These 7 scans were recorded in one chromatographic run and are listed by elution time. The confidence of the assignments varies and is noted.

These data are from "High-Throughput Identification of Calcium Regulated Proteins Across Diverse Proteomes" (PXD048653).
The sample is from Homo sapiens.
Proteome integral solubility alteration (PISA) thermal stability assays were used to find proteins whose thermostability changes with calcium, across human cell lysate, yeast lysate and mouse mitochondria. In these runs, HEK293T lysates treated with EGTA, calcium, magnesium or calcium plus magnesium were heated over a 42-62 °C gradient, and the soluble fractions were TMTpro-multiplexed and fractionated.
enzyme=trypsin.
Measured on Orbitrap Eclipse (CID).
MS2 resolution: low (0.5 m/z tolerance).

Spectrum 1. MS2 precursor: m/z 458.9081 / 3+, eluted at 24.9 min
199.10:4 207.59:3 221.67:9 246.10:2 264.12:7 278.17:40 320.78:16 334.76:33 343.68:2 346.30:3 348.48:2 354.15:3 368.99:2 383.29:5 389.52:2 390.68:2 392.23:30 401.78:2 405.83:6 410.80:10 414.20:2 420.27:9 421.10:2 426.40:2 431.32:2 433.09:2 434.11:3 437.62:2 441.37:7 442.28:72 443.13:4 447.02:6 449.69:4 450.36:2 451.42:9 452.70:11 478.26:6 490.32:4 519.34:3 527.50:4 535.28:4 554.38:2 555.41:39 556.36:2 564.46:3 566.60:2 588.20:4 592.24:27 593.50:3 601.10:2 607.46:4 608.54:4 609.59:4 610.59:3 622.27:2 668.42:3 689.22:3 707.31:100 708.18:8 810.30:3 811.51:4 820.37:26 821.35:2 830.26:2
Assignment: (+304.21)-HLLN(+0.98)GDNMR, near certain
Mods: a TMTpro tag on the N-terminus and deamidation on N4
Precursor error: -1.6 ppm
Share of listed intensity explained: 71%
Backbone bonds with an ion: 5 of 8
Protein: Presequence protease, mitochondrial (PITRM1, Q5JRX3)
Location: 771-779
Protein's organism: Homo sapiens
Residues the ladder does not order: G5-D6, N7-R9
Annotated peaks:
199.10 4 ?
207.59 3 ?
221.67 9 b1 2+
246.10 2 ?
264.12 7 ?
278.17 40 b2 2+
320.78 16 ?
334.76 33 b3 2+
343.68 2 ?
346.30 3 ?
348.48 2 ?
354.15 3 y6 2+
368.99 2 ?
383.29 5 ?
389.52 2 ?
390.68 2 ?
392.23 30 b4 2+
401.78 2 ?
405.83 6 ?
410.80 10 y7 2+
414.20 2 ?
420.27 9 y3
421.10 2 y3 M+1
426.40 2 ?
431.32 2 ?
433.09 2 ?
434.11 3 ?
437.62 2 ?
441.37 7 ?
442.28 72 b1
443.13 4 b1 M+1
447.02 6 ?
449.69 4 ?
450.36 2 ?
451.42 9 ?
452.70 11 ?
478.26 6 b6 2+
490.32 4 ?
519.34 3 ?
527.50 4 ?
535.28 4 ?
554.38 2 ?
555.41 39 b2
556.36 2 b2 M+1
564.46 3 ?
566.60 2 ?
588.20 4 ?
592.24 27 y5
593.50 3 ?
601.10 2 ?
607.46 4 ?
608.54 4 ?
609.59 4 ?
610.59 3 ?
622.27 2 ?
668.42 3 b3
689.22 3 ?
707.31 100 y6
708.18 8 y6 M+1
810.30 3 ?
811.51 4 ?
820.37 26 y7
821.35 2 y7 M+1
830.26 2 ?

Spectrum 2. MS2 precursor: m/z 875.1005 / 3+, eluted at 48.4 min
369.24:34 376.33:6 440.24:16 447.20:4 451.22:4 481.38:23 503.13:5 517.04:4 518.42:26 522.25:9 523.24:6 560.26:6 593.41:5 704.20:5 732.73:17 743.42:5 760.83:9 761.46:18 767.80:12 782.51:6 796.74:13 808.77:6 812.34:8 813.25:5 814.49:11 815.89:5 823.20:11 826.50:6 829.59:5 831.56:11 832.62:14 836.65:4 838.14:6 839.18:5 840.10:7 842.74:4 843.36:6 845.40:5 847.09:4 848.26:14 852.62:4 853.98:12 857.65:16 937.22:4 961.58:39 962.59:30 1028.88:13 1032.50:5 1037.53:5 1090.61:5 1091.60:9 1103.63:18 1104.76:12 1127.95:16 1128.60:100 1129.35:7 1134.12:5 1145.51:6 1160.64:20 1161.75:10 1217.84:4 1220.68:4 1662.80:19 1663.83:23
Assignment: (+304.21)-AAAPQAW(+31.99)AGPM(+15.99)EEPPQAQAPPR, very likely
Mods: a TMTpro tag on the N-terminus, dioxidation on W7 and oxidation on M11
Precursor error: -0.9 ppm
Share of listed intensity explained: 52%
Backbone bonds with an ion: 13 of 21
Protein: Drebrin (DBN1, Q16643)
Location: 391-412
Protein's organism: Homo sapiens
Residues the ladder does not order: P4-Q5, P10-E12, P14-A17, P20-R22
Annotated peaks:
369.24 34 y3
376.33 6 b1
440.24 16 y4
447.20 4 b2
451.22 4 ?
481.38 23 y9 2+
503.13 5 ?
517.04 4 ?
518.42 26 b3
522.25 9 ?
523.24 6 ?
560.26 6 ?
593.41 5 ?
704.20 5 ?
732.73 17 y13 2+
743.42 5 b5
760.83 9 y14 2+
761.46 18 ?
767.80 12 b12 2+
782.51 6 ?
796.74 13 y15 2+
808.77 6 ?
812.34 8 ?
813.25 5 ?
814.49 11 b6
815.89 5 ?
823.20 11 b13-H2O 2+
826.50 6 ?
829.59 5 ?
831.56 11 ?
832.62 14 ?
836.65 4 ?
838.14 6 ?
839.18 5 ?
840.10 7 ?
842.74 4 ?
843.36 6 ?
845.40 5 ?
847.09 4 ?
848.26 14 ?
852.62 4 ?
853.98 12 ?
857.65 16 ?
937.22 4 ?
961.58 39 y9
962.59 30 y9 M+1
1028.88 13 b17 2+
1032.50 5 b7
1037.53 5 ?
1090.61 5 y10
1091.60 9 ?
1103.63 18 b8
1104.76 12 b8 M+1
1127.95 16 b19 2+
1128.60 100 ?
1129.35 7 ?
1134.12 5 ?
1145.51 6 ?
1160.64 20 b9
1161.75 10 b9 M+1
1217.84 4 ?
1220.68 4 ?
1662.80 19 b13
1663.83 23 b13 M+1

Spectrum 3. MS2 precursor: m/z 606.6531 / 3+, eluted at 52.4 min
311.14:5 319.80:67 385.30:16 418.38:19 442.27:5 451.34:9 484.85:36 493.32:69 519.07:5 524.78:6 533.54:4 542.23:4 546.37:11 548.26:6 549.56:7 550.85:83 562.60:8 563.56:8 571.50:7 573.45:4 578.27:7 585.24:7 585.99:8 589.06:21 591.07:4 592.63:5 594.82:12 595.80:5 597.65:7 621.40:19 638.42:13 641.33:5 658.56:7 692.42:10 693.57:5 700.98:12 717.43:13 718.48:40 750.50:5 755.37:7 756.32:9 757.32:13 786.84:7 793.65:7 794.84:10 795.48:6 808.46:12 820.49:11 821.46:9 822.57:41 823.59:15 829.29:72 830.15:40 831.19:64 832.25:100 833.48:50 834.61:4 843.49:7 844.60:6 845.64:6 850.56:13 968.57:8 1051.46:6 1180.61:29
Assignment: (+304.21)-IQGDDW(+31.99)EPRPLR, very likely
Mods: a TMTpro tag on the N-terminus and dioxidation on W6
Precursor error: -1.0 ppm
Share of listed intensity explained: 40%
Backbone bonds with an ion: 8 of 11
Protein: BAG family molecular chaperone regulator 3 (BAG3, O95817)
Location: 250-261
Protein's organism: Homo sapiens
Residues the ladder does not order: G3-D4, P8-R9, P10-L11
Annotated peaks:
311.14 5 ?
319.80 67 y5 2+
385.30 16 y3
418.38 19 b1
442.27 5 ?
451.34 9 ?
484.85 36 ?
493.32 69 y7 2+
519.07 5 ?
524.78 6 ?
533.54 4 ?
542.23 4 ?
546.37 11 b2
548.26 6 ?
549.56 7 ?
550.85 83 y8 2+
562.60 8 ?
563.56 8 ?
571.50 7 ?
573.45 4 ?
578.27 7 ?
585.24 7 ?
585.99 8 ?
589.06 21 ?
591.07 4 b7 2+
592.63 5 ?
594.82 12 ?
595.80 5 ?
597.65 7 ?
621.40 19 y5-NH3
638.42 13 y5
641.33 5 ?
658.56 7 ?
692.42 10 ?
693.57 5 ?
700.98 12 y11 2+
717.43 13 b9 2+
718.48 40 b4
750.50 5 y6-NH3
755.37 7 ?
756.32 9 ?
757.32 13 ?
786.84 7 ?
793.65 7 ?
794.84 10 ?
795.48 6 ?
808.46 12 ?
820.49 11 ?
821.46 9 ?
822.57 41 b11 2+
823.59 15 ?
829.29 72 ?
830.15 40 ?
831.19 64 ?
832.25 100 ?
833.48 50 ?
834.61 4 ?
843.49 7 ?
844.60 6 ?
845.64 6 ?
850.56 13 ?
968.57 8 y7-NH3
1051.46 6 b6
1180.61 29 b7

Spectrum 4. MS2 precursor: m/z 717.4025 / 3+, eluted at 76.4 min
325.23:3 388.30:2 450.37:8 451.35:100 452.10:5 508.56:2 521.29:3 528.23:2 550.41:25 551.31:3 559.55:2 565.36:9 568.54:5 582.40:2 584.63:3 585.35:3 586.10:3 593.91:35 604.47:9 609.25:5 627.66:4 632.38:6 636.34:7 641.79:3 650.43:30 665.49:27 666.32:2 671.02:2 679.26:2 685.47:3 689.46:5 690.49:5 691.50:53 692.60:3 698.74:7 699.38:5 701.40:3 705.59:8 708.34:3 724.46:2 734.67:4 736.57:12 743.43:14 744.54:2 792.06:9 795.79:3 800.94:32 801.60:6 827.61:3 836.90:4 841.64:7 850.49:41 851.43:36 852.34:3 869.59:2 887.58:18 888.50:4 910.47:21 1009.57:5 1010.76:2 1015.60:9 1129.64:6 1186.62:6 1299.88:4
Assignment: (+304.21)-TN(+0.98)GLPVQNGIDADVK(+304.21), very likely
Mods: a TMTpro tag on the N-terminus, deamidation on N2 and a TMTpro tag on K15
Precursor error: -0.9 ppm
Share of listed intensity explained: 69%
Backbone bonds with an ion: 11 of 14
Protein: Pumilio homolog 1 (PUM1, Q14671)
Location: 279-293
Protein's organism: Homo sapiens
Residues the ladder does not order: T1-N2, G3-L4, P5-V6
Annotated peaks:
325.23 3 ?
388.30 2 ?
450.37 8 ?
451.35 100 y1
452.10 5 ?
508.56 2 ?
521.29 3 b2
528.23 2 ?
550.41 25 y2
551.31 3 y2 M+1
559.55 2 ?
565.36 9 b8 2+
568.54 5 y8 2+
582.40 2 ?
584.63 3 ?
585.35 3 ?
586.10 3 ?
593.91 35 b9 2+
604.47 9 ?
609.25 5 ?
627.66 4 ?
632.38 6 y9 2+
636.34 7 ?
641.79 3 ?
650.43 30 b10 2+
665.49 27 y3
666.32 2 y3 M+1
671.02 2 ?
679.26 2 ?
685.47 3 ?
689.46 5 ?
690.49 5 ?
691.50 53 b4
692.60 3 b4 M+1
698.74 7 ?
699.38 5 ?
701.40 3 ?
705.59 8 ?
708.34 3 ?
724.46 2 ?
734.67 4 ?
736.57 12 y4
743.43 14 b12 2+
744.54 2 ?
792.06 9 b13-H2O 2+
795.79 3 ?
800.94 32 b13 2+
801.60 6 ?
827.61 3 ?
836.90 4 ?
841.64 7 ?
850.49 41 b14 2+
851.43 36 ?
852.34 3 ?
869.59 2 b6-H2O
887.58 18 b6
888.50 4 b6 M+1
910.47 21 ?
1009.57 5 ?
1010.76 2 ?
1015.60 9 b7
1129.64 6 b8
1186.62 6 b9
1299.88 4 b10

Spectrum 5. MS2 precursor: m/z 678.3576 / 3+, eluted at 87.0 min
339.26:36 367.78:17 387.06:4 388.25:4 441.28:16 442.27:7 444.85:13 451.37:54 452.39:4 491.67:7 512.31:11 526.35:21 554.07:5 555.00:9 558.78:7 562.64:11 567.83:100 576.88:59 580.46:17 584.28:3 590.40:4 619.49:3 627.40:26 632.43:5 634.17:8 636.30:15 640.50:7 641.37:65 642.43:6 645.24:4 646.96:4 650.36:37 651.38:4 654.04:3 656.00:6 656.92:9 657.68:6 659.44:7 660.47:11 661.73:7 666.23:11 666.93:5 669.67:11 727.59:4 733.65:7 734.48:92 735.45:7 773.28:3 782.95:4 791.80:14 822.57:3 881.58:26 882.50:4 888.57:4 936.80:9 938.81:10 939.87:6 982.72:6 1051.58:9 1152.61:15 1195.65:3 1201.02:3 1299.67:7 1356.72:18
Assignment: (+304.21)-HLW(+31.99)DYTFGPEK(+304.21), very likely
Mods: a TMTpro tag on the N-terminus, dioxidation on W3 and a TMTpro tag on K11
Precursor error: -2.0 ppm
Share of listed intensity explained: 72%
Backbone bonds with an ion: 7 of 10
Protein: Actin-related protein 2 (ACTR2, P61160)
Location: 87-97
Protein's organism: Homo sapiens
Residues the ladder does not order: H1-D4
Annotated peaks:
339.26 36 y3 2+
367.78 17 y4 2+
387.06 4 ?
388.25 4 ?
441.28 16 y5 2+
442.27 7 ?
444.85 13 b4 2+
451.37 54 y1
452.39 4 y1 M+1
491.67 7 ?
512.31 11 ?
526.35 21 b5 2+
554.07 5 ?
555.00 9 ?
558.78 7 ?
562.64 11 ?
567.83 100 b6-H2O 2+
576.88 59 b6 2+
580.46 17 y2
584.28 3 ?
590.40 4 ?
619.49 3 ?
627.40 26 ?
632.43 5 ?
634.17 8 ?
636.30 15 ?
640.50 7 ?
641.37 65 b7-H2O 2+
642.43 6 ?
645.24 4 ?
646.96 4 ?
650.36 37 b7 2+
651.38 4 ?
654.04 3 ?
656.00 6 ?
656.92 9 ?
657.68 6 ?
659.44 7 y3-H2O
660.47 11 y3-NH3
661.73 7 ?
666.23 11 ?
666.93 5 ?
669.67 11 ?
727.59 4 b9 2+
733.65 7 ?
734.48 92 y4
735.45 7 y4 M+1
773.28 3 ?
782.95 4 b10-H2O 2+
791.80 14 b10 2+
822.57 3 ?
881.58 26 y5
882.50 4 y5 M+1
888.57 4 b4
936.80 9 ?
938.81 10 ?
939.87 6 ?
982.72 6 y6
1051.58 9 b5
1152.61 15 b6
1195.65 3 ?
1201.02 3 ?
1299.67 7 b7
1356.72 18 b8

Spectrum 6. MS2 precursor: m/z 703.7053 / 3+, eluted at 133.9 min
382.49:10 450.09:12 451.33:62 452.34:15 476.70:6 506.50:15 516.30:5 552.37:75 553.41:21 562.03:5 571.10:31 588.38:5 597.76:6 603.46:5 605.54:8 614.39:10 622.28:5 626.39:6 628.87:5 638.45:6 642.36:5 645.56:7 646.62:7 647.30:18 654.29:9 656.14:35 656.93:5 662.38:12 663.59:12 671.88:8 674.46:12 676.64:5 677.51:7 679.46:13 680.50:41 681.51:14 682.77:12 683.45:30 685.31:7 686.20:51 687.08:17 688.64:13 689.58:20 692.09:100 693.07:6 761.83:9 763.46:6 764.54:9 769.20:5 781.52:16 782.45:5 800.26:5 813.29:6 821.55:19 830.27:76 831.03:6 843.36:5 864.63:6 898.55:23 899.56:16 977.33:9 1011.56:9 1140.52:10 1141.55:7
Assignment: (+304.21)-M(+15.99)W(+31.99)EVLESTTQTK(+304.21), likely
Annotated peaks:
382.49 10 ?
450.09 12 ?
451.33 62 y1
452.34 15 ?
476.70 6 ?
506.50 15 b5 2+
516.30 5 ?
552.37 75 y2
553.41 21 y2 M+1
562.03 5 ?
571.10 31 b6 2+
588.38 5 ?
597.76 6 ?
603.46 5 ?
605.54 8 ?
614.39 10 b7 2+
622.28 5 ?
626.39 6 ?
628.87 5 ?
638.45 6 ?
642.36 5 a2
645.56 7 ?
646.62 7 ?
647.30 18 ?
654.29 9 ?
656.14 35 y9 2+
656.93 5 ?
662.38 12 y3-H2O
663.59 12 ?
671.88 8 ?
674.46 12 ?
676.64 5 ?
677.51 7 ?
679.46 13 ?
680.50 41 y3
681.51 14 y3 M+1
682.77 12 ?
683.45 30 ?
685.31 7 ?
686.20 51 ?
687.08 17 ?
688.64 13 ?
689.58 20 ?
692.09 100 ?
693.07 6 ?
761.83 9 ?
763.46 6 y4-H2O
764.54 9 y4-NH3
769.20 5 ?
781.52 16 y4
782.45 5 y4 M+1
800.26 5 ?
813.29 6 ?
821.55 19 ?
830.27 76 b11 2+
831.03 6 ?
843.36 5 ?
864.63 6 y5-H2O
898.55 23 b4
899.56 16 b4 M+1
977.33 9 ?
1011.56 9 b5
1140.52 10 b6
1141.55 7 b6 M+1

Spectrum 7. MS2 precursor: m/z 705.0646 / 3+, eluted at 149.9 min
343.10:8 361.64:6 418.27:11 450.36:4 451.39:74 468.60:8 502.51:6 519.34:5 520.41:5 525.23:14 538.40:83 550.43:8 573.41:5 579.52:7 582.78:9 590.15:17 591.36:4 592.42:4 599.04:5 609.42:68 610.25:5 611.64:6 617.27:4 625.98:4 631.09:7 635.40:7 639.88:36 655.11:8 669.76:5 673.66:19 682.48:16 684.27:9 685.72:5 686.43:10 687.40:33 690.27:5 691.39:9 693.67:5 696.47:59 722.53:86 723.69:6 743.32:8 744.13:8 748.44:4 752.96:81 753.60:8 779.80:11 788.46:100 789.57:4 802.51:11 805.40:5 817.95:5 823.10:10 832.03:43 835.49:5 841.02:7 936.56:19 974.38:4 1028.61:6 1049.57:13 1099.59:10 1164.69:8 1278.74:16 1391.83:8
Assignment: (+304.21)-IGN(+0.98)TGGMLDNILASK(+304.21), very likely
Mods: a TMTpro tag on the N-terminus, deamidation on N3 and a TMTpro tag on K15
Precursor error: -1.2 ppm
Share of listed intensity explained: 75%
Backbone bonds with an ion: 12 of 14
Protein: ATP-citrate synthase (ACLY, P53396)
Location: 636-650
Protein's organism: Homo sapiens
Residues the ladder does not order: G2-T4
Annotated peaks:
343.10 8 ?
361.64 6 ?
418.27 11 b1
450.36 4 ?
451.39 74 y1
468.60 8 ?
502.51 6 ?
519.34 5 ?
520.41 5 ?
525.23 14 b8 2+
538.40 83 y2
550.43 8 ?
573.41 5 b3-NH3
579.52 7 ?
582.78 9 b9 2+
590.15 17 ?
591.36 4 ?
592.42 4 ?
599.04 5 ?
609.42 68 y3
610.25 5 y3 M+1
611.64 6 ?
617.27 4 ?
625.98 4 ?
631.09 7 ?
635.40 7 ?
639.88 36 b10 2+
655.11 8 y9 2+
669.76 5 ?
673.66 19 ?
682.48 16 ?
684.27 9 ?
685.72 5 ?
686.43 10 ?
687.40 33 b11-H2O 2+
690.27 5 ?
691.39 9 b4
693.67 5 ?
696.47 59 b11 2+
722.53 86 y4
723.69 6 y4 M+1
743.32 8 ?
744.13 8 ?
748.44 4 b5
752.96 81 b12 2+
753.60 8 ?
779.80 11 ?
788.46 100 b13 2+
789.57 4 ?
802.51 11 ?
805.40 5 b6
817.95 5 ?
823.10 10 b14-H2O 2+
832.03 43 b14 2+
835.49 5 y5
841.02 7 ?
936.56 19 b7
974.38 4 ?
1028.61 6 ?
1049.57 13 b8
1099.59 10 ?
1164.69 8 b9
1278.74 16 b10
1391.83 8 b11